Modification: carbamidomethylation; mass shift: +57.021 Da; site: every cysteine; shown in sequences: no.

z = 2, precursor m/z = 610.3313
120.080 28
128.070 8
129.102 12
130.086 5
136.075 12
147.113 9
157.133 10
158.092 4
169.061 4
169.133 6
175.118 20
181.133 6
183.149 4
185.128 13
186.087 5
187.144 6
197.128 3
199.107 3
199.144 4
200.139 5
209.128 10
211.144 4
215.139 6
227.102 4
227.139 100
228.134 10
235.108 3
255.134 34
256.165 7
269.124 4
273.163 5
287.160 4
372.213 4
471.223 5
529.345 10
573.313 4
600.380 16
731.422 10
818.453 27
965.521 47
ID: [Delta:H(2)C(2)]-EVFSMAGVVVR, probability 0.85
Modifications: an acetaldehyde adduct on the N-terminus; Matched intensity: 70%; From protein: Heterogeneous nuclear ribonucleoprotein M (HNRNPM, P52272); Residues: 222-232; Precursor neutral mass: 1218.648 Da
Assigned peaks:
| m/z | ion |
|---|---|
| 120.080 | imm(F) |
| 128.070 | a1 |
| 158.092 | y1-NH3 |
| 175.118 | y1 |
| 199.144 | int(VV) |
| 227.139 | a2 |
| 228.134 | int(AGV) |
| 235.108 | int(FS) |
| 255.134 | b2 |
| 256.165 | int(GVV) |
| 471.223 | b4-H2O |
| 529.345 | y5 |
| 600.380 | y6 |
| 731.422 | y7 |
| 818.453 | y8 |
| 965.521 | y9 |

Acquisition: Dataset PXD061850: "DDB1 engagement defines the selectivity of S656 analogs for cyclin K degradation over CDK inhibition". The sample derives from Homo sapiens. The sample: strain: OCI-AML5; material: cells. The protease here was trypsin. Tandem mass spectra were obtained on Q Exactive HF by means of HCD fragmentation.